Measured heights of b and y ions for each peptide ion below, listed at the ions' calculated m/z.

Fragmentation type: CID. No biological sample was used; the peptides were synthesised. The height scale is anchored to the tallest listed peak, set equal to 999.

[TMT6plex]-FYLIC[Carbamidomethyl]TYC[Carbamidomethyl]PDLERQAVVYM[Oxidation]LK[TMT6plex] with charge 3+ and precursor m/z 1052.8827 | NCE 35
376.276 / 140 y1
377.239 / 140 b1
489.360 / 90 y2
499.301 / 10 y6 2+
540.302 / 220 b2
636.395 / 30 y3
653.386 / 300 b3
676.900 / 120 y9 2+
741.421 / 30 y10 2+
766.470 / 999 b4
797.963 / 500 y11 2+
799.459 / 200 y4
855.477 / 20 y12 2+
898.527 / 80 y5
904.003 / 90 y13 2+
926.501 / 120 b5
980.979 / 210 b13 2+
984.018 / 50 y14 2+
997.595 / 100 y6
1027.548 / 150 b6
1045.008 / 30 b14 2+
1065.550 / 30 y15 2+
1068.632 / 30 y7
1080.526 / 50 b15 2+
1116.074 / 90 y16 2+
1130.061 / 280 b16 2+
1179.595 / 290 b17 2+
1190.612 / 90 b7
1196.089 / 140 y17 2+
1196.691 / 240 y8
1252.631 / 220 y18 2+
1261.126 / 70 b18 2+
1309.173 / 60 y19 2+
1334.644 / 80 b19 2+
1350.642 / 150 b8
1352.792 / 60 y9
1391.186 / 220 b20 2+
1447.695 / 20 b9
1562.722 / 240 b10
1594.919 / 20 y11
1675.806 / 10 b11
1804.849 / 50 b12
1806.999 / 30 y13

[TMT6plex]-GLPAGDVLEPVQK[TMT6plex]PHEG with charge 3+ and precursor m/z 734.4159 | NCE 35
287.192 / 40 b1
342.141 / 90 y3
398.729 / 40 y5 2+
400.276 / 190 b2
439.194 / 450 y4
462.759 / 110 y6 2+
497.328 / 40 b3
512.293 / 30 y7 2+
560.819 / 999 y8 2+
625.387 / 250 b5
681.883 / 210 y10 2+
740.414 / 629 b6
788.930 / 70 y12 2+
796.451 / 260 y5
839.482 / 490 b7
852.960 / 100 y14 2+
882.027 / 989 b13 2+
901.486 / 250 y15 2+
924.510 / 230 y6
930.553 / 90 b14 2+
952.567 / 240 b8
958.028 / 30 y16 2+
999.083 / 30 b15 2+
1023.578 / 300 y7
1063.604 / 40 b16 2+
1081.609 / 669 b9
1120.631 / 619 y8
1249.674 / 80 y9
1277.730 / 40 b11
1362.758 / 20 y10
1405.789 / 20 b12

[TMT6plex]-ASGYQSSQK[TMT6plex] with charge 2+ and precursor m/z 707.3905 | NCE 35
301.207 / 340 b1
376.276 / 258 y1
388.239 / 103 b2
445.261 / 144 b3
504.334 / 422 y2
591.366 / 618 y3
608.324 / 669 b4
678.398 / 979 y4
736.383 / 453 b5
806.457 / 536 y5
823.415 / 556 b6
910.447 / 402 b7
969.520 / 360 y6
1026.542 / 371 y7
1038.505 / 484 b8
1113.574 / 999 y8

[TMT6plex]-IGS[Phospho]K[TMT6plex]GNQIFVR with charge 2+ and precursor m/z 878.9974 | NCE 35
274.187 / 70 y2
331.703 / 10 y5 2+
343.254 / 310 b1
388.724 / 10 y6 2+
400.276 / 100 b2
417.235 / 30 y7 2+
421.256 / 260 y3
491.280 / 20 b5 2+
534.340 / 280 y4
548.302 / 30 b6 2+
567.274 / 20 b3
595.864 / 180 y8 2+
612.331 / 20 b7 2+
662.398 / 200 y5
668.873 / 60 b8 2+
679.363 / 130 y9 2+
707.874 / 100 y10 2+
742.407 / 350 b9 2+
776.441 / 290 y6
791.942 / 290 b10 2+
833.463 / 599 y7
924.532 / 20 b4
981.553 / 80 b5
1095.596 / 220 b6
1190.721 / 999 y8
1223.655 / 140 b7
1336.739 / 330 b8
1357.719 / 10 y9
1414.740 / 110 y10
1483.807 / 200 b9
1582.876 / 320 b10

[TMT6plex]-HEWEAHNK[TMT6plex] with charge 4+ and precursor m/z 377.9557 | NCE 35
184.118 / 190 b1 2+
188.642 / 20 y1 2+
209.797 / 10 y3 3+
245.663 / 100 y2 2+
248.639 / 260 b2 2+
276.491 / 20 y5 3+
314.192 / 290 y3 2+
338.517 / 90 y6 3+
340.501 / 709 b6 3+
341.679 / 310 b3 2+
349.711 / 949 y4 2+
367.229 / 999 b1
378.516 / 30 b7 3+
406.200 / 380 b4 2+
414.232 / 509 y5 2+
441.719 / 320 b5 2+
490.319 / 569 y2
496.272 / 430 b2
507.272 / 370 y6 2+
510.248 / 330 b6 2+
567.270 / 10 b7 2+
571.793 / 190 y7 2+
627.378 / 20 y3
682.351 / 30 b3
811.394 / 20 b4
882.431 / 80 b5

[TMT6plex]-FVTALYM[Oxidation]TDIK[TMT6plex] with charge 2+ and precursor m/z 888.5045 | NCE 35
376.276 / 280 y1
377.239 / 190 b1
476.307 / 270 b2
489.360 / 999 y2
577.355 / 220 b3
604.387 / 100 y3
648.392 / 320 b4
705.434 / 160 y4
761.476 / 519 b5
852.470 / 130 y5
924.539 / 240 b6
1015.533 / 310 y6
1071.575 / 70 b7
1128.617 / 170 y7
1172.622 / 50 b8
1199.654 / 140 y8
1287.649 / 599 b9
1300.702 / 180 y9
1399.770 / 110 y10
1400.733 / 170 b10

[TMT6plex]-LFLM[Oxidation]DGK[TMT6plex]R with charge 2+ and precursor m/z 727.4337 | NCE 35
343.254 / 50 b1
490.323 / 50 b2
532.377 / 20 y2
556.310 / 20 y7 2+
589.398 / 999 y3
603.407 / 60 b3
640.378 / 40 b7 2+
704.425 / 180 y4
750.442 / 70 b4
851.461 / 10 y5
865.469 / 669 b5
964.545 / 30 y6
1111.613 / 40 y7
1279.748 / 40 b7

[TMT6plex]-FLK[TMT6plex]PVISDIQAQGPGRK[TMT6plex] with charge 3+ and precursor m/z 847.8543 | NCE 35
343.729 / 29 y4 2+
372.240 / 57 y5 2+
376.276 / 185 y1
377.239 / 143 b1
424.294 / 57 b3 2+
436.269 / 14 y6 2+
471.788 / 71 y7 2+
472.820 / 57 b4 2+
490.323 / 114 b2
522.354 / 114 b5 2+
532.377 / 29 y2
535.817 / 100 y8 2+
578.897 / 128 b6 2+
589.398 / 29 y3
592.359 / 999 y9 2+
622.413 / 43 b7 2+
649.873 / 43 y10 2+
679.926 / 714 b8 2+
686.451 / 71 y4
693.389 / 100 y11 2+
736.468 / 214 b9 2+
743.473 / 185 y5
749.931 / 128 y12 2+
799.465 / 71 y13 2+
800.497 / 357 b10 2+
836.016 / 257 b11 2+
871.531 / 86 y6
900.045 / 171 b12 2+
928.556 / 114 b13 2+
942.568 / 157 y7
944.633 / 29 b4
977.082 / 29 b14 2+
1005.593 / 71 b15 2+
1026.620 / 200 y15 2+
1043.702 / 57 b5
1070.627 / 114 y8
1083.162 / 228 y16 2+
1083.644 / 371 b16 2+
1156.786 / 171 b6
1183.711 / 414 y9
1298.738 / 29 y10
1358.845 / 471 b8
1385.770 / 86 y11
1471.929 / 29 b9
1498.854 / 43 y12
1599.987 / 29 b10
1671.025 / 29 b11
1694.975 / 114 y14
1799.083 / 14 b12

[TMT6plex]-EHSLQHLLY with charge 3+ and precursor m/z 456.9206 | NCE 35
182.081 / 217 y1
248.639 / 76 b2 2+
292.156 / 54 b3 2+
295.165 / 174 y2
348.698 / 22 b4 2+
359.213 / 586 b1
408.249 / 65 y3
412.727 / 43 b5 2+
437.245 / 33 y7 2+
481.256 / 999 b6 2+
496.272 / 76 b2
537.798 / 999 b7 2+
545.308 / 43 y4
583.304 / 11 b3
594.340 / 641 b8 2+
673.367 / 33 y5
696.388 / 11 b4
786.451 / 22 y6
824.446 / 33 b5
873.483 / 11 y7